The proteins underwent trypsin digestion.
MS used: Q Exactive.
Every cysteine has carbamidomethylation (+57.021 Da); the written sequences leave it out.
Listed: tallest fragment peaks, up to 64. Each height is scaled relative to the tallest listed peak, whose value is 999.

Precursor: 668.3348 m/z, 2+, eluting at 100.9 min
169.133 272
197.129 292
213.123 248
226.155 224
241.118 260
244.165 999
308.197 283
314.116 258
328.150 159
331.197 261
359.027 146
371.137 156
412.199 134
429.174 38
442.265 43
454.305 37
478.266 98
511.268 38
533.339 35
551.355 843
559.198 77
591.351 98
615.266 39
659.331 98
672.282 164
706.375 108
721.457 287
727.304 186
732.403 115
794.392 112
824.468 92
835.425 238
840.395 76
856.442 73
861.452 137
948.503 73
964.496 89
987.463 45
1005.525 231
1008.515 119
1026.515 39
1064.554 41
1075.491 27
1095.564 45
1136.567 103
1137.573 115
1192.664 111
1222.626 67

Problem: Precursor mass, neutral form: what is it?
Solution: In daltons, 1334.655, from (m/z − 1.00728) × 2.

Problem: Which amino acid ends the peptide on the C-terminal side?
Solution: K (lysine).

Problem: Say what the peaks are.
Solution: 244.165: y2, 331.197: y3, 478.266: y4, 591.351: y5, 706.375: y6, 835.425: y7, 948.503: y8, 1005.525: y9, 1136.567: y10, 226.155: y2-H2O, 314.116: b3-NH3, 371.137: b4-NH3, 727.304: b7-H2O, 840.395: b8-H2O, 987.463: b9-H2O, 659.331: prec-H2O 2+, 1137.573: y10 iso1

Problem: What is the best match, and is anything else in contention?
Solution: QAMGLEDLFSPK - 0.99

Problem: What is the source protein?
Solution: Antithrombin-III (antithrombin, Q9PTA8), residues 356 to 367.

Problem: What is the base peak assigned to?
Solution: m/z 244.165 = y2; the last 2 residues (PK), charge 1+.